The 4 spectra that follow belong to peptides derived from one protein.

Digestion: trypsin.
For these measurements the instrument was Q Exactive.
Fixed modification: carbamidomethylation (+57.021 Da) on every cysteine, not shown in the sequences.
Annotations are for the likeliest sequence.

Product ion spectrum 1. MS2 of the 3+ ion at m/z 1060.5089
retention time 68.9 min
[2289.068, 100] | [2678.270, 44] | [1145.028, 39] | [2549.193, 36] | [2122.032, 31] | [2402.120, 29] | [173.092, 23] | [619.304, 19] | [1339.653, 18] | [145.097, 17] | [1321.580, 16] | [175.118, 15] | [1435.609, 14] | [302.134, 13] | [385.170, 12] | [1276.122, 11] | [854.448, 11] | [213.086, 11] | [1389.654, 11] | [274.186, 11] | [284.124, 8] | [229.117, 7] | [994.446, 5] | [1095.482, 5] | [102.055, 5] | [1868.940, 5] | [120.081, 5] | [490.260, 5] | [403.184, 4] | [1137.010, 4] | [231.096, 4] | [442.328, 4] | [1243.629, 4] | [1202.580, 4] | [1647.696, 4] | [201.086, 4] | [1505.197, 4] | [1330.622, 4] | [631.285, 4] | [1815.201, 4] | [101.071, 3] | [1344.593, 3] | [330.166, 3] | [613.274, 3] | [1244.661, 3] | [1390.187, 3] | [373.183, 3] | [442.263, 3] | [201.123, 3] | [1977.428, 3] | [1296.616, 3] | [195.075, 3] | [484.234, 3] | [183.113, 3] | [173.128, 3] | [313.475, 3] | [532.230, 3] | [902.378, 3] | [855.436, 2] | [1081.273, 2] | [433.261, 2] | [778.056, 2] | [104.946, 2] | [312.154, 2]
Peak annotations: 2289.068 y19 | 2678.270 y22 | 1145.028 y19++ | 2549.193 y21 | 2402.120 y20 | 173.092 b2 | 619.304 y5 | 1339.653 y22++ | 145.097 a2 | 1321.580 y11 | 175.118 y1 | 1435.609 y12 | 302.134 b3 | 385.170 b4-H2O | 213.086 internal PD | 274.186 y2 | 284.124 b3-H2O | 229.117 internal VE | 994.446 y8 | 1095.482 y9 | 102.055 imm E | 120.081 imm F | 490.260 y4 | 403.184 b4 | 231.096 internal ET | 1647.696 y14 | 201.086 internal AE | 1330.622 y22-H2O++ | 631.285 b6 | 101.071 imm Q | 330.166 internal ETV | 613.274 b6-H2O | 373.183 internal PFQ | 201.123 internal TV | 484.234 b5-H2O | 183.113 internal TV-H2O | 173.128 internal TV-CO | 312.154 internal ETV-H2O
ID: TAETVEFLPFQLRPDNPETPYDESEVR (prob. 0.99)

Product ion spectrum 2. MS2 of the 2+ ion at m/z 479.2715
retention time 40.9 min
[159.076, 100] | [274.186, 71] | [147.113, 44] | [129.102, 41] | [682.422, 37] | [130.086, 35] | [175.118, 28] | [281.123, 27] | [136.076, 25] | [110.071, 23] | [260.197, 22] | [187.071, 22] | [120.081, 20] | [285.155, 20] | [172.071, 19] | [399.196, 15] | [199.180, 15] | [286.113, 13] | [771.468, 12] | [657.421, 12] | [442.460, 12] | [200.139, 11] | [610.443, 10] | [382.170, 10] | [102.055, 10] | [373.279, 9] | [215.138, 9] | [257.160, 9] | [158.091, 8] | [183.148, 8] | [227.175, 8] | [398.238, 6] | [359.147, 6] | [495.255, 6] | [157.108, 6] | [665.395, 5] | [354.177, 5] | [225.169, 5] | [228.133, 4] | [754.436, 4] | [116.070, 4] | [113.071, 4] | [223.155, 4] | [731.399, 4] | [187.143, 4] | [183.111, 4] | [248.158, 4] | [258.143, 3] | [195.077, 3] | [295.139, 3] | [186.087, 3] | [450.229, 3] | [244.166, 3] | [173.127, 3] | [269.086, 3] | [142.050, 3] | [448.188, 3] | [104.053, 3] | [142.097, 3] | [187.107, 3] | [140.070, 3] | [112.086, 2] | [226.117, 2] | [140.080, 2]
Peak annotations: 159.076 a2 | 147.113 y1 | 129.102 y1-H2O | 130.086 y1-NH3 | 260.197 y2 | 187.071 b2 | 285.155 internal GNL | 399.196 internal NGNL | 286.113 internal NGN | 771.468 y7 | 657.421 y6 | 373.279 y3 | 398.238 internal GNLI | 754.436 y7-NH3
ID: DANGNLIIK (prob. 0.98)

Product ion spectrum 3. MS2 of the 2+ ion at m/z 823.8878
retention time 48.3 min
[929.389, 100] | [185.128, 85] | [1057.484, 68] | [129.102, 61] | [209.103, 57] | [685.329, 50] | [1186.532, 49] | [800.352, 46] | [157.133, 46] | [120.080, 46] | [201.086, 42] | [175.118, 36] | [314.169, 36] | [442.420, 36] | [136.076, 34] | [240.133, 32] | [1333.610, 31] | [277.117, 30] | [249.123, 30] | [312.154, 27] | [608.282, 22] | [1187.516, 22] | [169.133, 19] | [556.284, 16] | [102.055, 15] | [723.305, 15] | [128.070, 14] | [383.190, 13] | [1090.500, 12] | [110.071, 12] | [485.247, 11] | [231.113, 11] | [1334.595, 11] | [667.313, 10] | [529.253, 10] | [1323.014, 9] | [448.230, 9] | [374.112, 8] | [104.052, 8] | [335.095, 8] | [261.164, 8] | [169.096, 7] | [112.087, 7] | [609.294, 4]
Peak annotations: 929.389 y7 | 185.128 b2 | 1057.484 y8 | 685.329 y5 | 1186.532 y9 | 800.352 y6 | 157.133 a2 | 120.080 imm F | 201.086 internal AE | 175.118 y1 | 314.169 b3 | 136.076 imm Y | 1333.610 y10 | 277.117 internal EF | 249.123 internal EF-CO | 556.284 y4 | 102.055 imm E | 723.305 y11-NH3++ | 485.247 y3 | 667.313 y10++ | 529.253 y8++ | 112.087 imm R-NH3
ID: LAEFEKEDEAYFR (prob. 0.99)

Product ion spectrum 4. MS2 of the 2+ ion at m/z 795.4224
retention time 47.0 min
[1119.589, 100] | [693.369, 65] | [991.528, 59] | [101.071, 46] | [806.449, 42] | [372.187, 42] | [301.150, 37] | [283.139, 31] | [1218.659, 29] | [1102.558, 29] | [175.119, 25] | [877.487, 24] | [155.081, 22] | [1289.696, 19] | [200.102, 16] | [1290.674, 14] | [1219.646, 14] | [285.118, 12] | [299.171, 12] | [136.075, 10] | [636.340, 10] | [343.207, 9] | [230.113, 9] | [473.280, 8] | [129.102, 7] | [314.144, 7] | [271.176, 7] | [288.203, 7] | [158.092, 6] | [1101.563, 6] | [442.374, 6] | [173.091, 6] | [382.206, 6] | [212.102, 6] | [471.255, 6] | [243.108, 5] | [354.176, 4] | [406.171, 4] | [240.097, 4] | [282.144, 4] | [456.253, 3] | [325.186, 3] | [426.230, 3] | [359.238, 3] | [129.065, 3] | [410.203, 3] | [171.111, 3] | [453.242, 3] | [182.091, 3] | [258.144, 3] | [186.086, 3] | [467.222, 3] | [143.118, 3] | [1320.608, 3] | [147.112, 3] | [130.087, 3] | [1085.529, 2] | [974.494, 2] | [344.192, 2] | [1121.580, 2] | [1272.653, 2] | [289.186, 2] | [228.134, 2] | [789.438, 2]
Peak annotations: 1119.589 y10 | 693.369 y6 | 991.528 y9 | 101.071 imm Q | 806.449 y7 | 372.187 b4 | 301.150 b3 | 283.139 b3-H2O | 1218.659 y11 | 1102.558 y10-NH3 | 175.119 y1 | 877.487 y8 | 155.081 b2-H2O | 1289.696 y12 | 200.102 internal QA | 299.171 internal QAV | 136.075 imm Y | 636.340 y5 | 230.113 internal TQ | 473.280 y4 | 314.144 internal QNA | 271.176 y2-NH3 | 288.203 y2 | 158.092 y1-NH3 | 173.091 b2 | 212.102 internal TQ-H2O | 471.255 b5 | 243.108 internal QN | 354.176 b4-H2O | 406.171 internal GYNA | 456.253 y4-NH3 | 359.238 y3 | 171.111 internal AV | 453.242 b5-H2O | 186.086 internal NA | 143.118 internal AV-CO | 974.494 y9-NH3 | 344.192 a4 | 228.134 internal VQ
ID: ATQAVQNAIGYNALR (prob. 0.99)

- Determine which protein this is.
  Flagellar M-ring protein FliF (HMPREF9195_02248, A0AA87TE27, Treponema medium).

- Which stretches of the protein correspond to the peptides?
  TAETVEFLPFQLRPDNPETPYDESEVR (285-311), DANGNLIIK (398-406), ATQAVQNAIGYNALR (425-439), LAEFEKEDEAYFR (453-465).

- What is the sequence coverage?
  Of 565 residues, they cover 64 (11%).